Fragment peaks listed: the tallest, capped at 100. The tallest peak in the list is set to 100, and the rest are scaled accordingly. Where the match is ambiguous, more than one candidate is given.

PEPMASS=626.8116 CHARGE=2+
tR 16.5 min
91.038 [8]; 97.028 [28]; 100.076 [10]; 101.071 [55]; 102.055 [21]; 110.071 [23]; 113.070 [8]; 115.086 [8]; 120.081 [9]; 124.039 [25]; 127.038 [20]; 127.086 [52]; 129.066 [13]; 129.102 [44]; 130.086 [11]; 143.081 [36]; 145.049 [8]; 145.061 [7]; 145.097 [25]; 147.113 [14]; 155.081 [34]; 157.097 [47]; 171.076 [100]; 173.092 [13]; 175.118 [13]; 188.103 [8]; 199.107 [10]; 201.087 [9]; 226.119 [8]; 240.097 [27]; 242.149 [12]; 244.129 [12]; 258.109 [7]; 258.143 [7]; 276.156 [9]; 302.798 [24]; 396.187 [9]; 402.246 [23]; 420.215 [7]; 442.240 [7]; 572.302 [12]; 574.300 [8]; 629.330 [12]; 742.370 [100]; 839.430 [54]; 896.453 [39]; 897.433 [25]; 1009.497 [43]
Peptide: VGSP[Oxidation]GPP[Oxidation]GPQAEK
Confidence: fairly high, 90%
Not ruled out: none close
PTMs: oxidation on P4 and oxidation on P7 | Formula: C53H85N15O20 | Calculated monoisotopic mass: 1251.6095 Da | Explained intensity: 49% | Bonds covered: 9 of 12 | From protein: Collagen alpha-1(XVI) chain (COL16A1, Q07092) | Protein's organism: Homo sapiens | Order taken from the database: V1-G2, P9-A11
Fragment annotation:
  101.071 imm Q
  102.055 imm E
  129.102 a2+
  130.086 y1-NH3+
  147.113 y1+
  157.097 b2+
  226.119 b3-H2O+
  240.097 GSP[Oxidation]-H2O internal
  244.129 b3+
  258.109 GSP[Oxidation] internal
  258.143 y2-H2O+
  276.156 y2+
  396.187 b5-H2O+
  420.215 y8++
  572.302 y5+
  629.330 y6+
  742.370 y7+
  839.430 y8+
  896.453 y9+
  1009.497 y10+

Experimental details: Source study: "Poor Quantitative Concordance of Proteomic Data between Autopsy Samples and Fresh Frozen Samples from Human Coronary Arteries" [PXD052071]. The sample derives from Homo sapiens. Sample details: material: left anterior descending coronary artery, distal segment. The peptides result from digestion with trypsin. Instrument used: Q Exactive HF. Fragmentation used: HCD.